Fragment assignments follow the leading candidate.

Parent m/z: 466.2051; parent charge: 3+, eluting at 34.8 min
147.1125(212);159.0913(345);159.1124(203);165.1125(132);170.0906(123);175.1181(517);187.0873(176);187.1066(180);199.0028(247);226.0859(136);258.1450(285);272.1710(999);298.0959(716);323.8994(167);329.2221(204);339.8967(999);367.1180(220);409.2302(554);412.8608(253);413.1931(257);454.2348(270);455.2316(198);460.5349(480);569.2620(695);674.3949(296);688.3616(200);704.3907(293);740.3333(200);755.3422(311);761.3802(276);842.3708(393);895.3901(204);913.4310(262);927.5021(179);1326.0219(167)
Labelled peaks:
| m/z | ion |
|---|---|
| 159.0913 | Imm-W |
| 159.1124 | SV-CO internal |
| 175.1181 | y1+ |
| 187.1066 | SV internal |
| 258.1450 | SVA internal |
| 272.1710 | y2+ |
| 298.0959 | b2+ |
| 367.1180 | b3-H2O+ |
| 409.2302 | y3+ |
| 412.8608 | y10+++ |
| 413.1931 | y10+++ isotope |
| 569.2620 | y4+ |
| 755.3422 | y5+ |
| 842.3708 | y6+ |
| 895.3901 | y7-H2O+ |
Top candidate: C[+57.0215]HSVASWC[+57.0215]HPR, 0.99
Molecular formula: C58H85N21O16S2; Precursor error: +0.7 ppm; Backbone bonds with an ion: 8 of 10; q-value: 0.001; Termini: one end was not made by the enzyme

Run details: The sample was prepared from Arabidopsis thaliana. Proteins were digested with trypsin.